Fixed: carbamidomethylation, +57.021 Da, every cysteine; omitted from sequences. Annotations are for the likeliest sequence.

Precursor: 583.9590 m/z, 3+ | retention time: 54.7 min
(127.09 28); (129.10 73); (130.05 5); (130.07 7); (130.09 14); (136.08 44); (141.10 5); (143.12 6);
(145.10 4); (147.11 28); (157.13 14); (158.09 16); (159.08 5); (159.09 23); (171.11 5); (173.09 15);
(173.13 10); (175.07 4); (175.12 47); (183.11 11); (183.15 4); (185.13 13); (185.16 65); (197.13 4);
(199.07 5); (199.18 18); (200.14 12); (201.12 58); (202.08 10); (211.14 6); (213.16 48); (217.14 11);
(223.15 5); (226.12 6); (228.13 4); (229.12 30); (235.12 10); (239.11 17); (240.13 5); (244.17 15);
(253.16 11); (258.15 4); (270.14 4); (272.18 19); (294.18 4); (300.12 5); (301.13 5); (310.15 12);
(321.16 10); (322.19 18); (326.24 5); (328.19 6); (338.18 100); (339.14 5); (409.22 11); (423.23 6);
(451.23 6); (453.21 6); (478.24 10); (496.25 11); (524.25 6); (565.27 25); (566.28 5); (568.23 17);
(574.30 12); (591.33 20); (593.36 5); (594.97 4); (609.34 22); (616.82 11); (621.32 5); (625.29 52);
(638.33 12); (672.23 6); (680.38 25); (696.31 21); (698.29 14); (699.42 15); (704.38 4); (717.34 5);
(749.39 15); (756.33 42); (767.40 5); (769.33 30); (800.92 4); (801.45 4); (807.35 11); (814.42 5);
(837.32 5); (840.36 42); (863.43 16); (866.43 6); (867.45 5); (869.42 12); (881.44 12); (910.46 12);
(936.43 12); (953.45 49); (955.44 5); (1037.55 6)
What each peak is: 136.08: imm(Y); 158.09: y1-NH3; 175.12: y1; 239.11: b2; 240.13: internal AVS-H2O; 258.15: internal AVS; 310.15: b3; 321.16: y2-NH3; 338.18: y2; 409.22: b4; 453.21: y3; 478.24: b5-H2O; 496.25: b5; 524.25: y4; 591.33: b6-H2O; 609.34: b6; 625.29: y5; 680.38: b7; 749.39: b8-H2O; 756.33: y6; 767.40: b8; 863.43: b9-H2O; 869.42: y7; 881.44: b9
Likeliest peptide: THAVSLASNLMTADYR, 99%
Chemical formula: C74H120N22O25S; Calculated monoisotopic mass: 1748.8516 Da; Explained intensity: 34%

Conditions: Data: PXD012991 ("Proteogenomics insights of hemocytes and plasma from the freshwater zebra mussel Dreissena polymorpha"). Sample from Dreissena polymorpha. Proteins were cut into peptides with trypsin. Instrument of acquisition: Q Exactive.